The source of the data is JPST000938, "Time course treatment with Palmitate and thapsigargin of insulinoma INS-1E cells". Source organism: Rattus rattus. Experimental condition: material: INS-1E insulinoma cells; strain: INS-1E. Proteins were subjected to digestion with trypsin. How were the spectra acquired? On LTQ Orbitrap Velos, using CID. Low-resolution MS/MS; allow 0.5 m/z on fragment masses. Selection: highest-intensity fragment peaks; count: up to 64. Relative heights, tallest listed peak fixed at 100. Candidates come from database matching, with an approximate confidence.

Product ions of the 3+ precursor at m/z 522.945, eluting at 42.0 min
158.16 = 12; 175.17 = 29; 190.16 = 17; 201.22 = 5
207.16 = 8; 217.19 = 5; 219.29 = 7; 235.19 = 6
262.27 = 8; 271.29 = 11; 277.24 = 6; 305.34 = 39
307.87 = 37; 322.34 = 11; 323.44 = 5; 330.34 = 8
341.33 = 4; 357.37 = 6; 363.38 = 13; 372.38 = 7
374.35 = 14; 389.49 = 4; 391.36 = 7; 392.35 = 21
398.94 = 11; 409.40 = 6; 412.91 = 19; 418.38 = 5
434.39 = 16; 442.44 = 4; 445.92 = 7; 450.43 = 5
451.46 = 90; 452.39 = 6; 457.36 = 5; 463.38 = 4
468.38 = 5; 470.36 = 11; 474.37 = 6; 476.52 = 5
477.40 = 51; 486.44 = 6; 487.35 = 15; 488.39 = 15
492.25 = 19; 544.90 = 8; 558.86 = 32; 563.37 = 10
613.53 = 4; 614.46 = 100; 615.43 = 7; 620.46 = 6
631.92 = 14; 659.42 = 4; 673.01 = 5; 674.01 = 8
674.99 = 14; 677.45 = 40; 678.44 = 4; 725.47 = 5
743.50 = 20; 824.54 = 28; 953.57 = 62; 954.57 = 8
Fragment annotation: y1 +K[+304.2054] = 451.46, y2 +Y = 614.46, y2++ = 307.87, y3 +E = 743.50, y3++ = 372.38, y4++ +F = 445.92, y5++ +G = 474.37, b1 +[+304.2054]-E = 434.39, b2 +E = 563.37, b3 +G = 620.46, b4 +G = 677.45, b5 +F = 824.54, b5++ = 412.91, b6 +E = 953.57, b6++ = 477.40, b7++ +Y = 558.86, y3-H2O = 725.47, b4-H2O = 659.42, b4-H2O++ = 330.34, b6-H2O++ = 468.38, y1 isotope = 452.39, y2 isotope = 615.43, b4 isotope = 678.44, b6 isotope = 954.57
Likeliest peptide: [+304.2054]-EEGGFEYK[+304.2054], 0.99
PTMs: an iTRAQ 8-plex tag on the N-terminus and an iTRAQ 8-plex tag on K8
Formula: C57[13C]14H107N15[15N]2O22
Explained intensity: 59%
Cleavages seen: 7 of 7
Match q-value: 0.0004
Protein match: Coatomer subunit gamma-1 (Copg1, Q4AEF8)
Measured neutral mass: 1565.813 Da
Order not shown by the fragments: none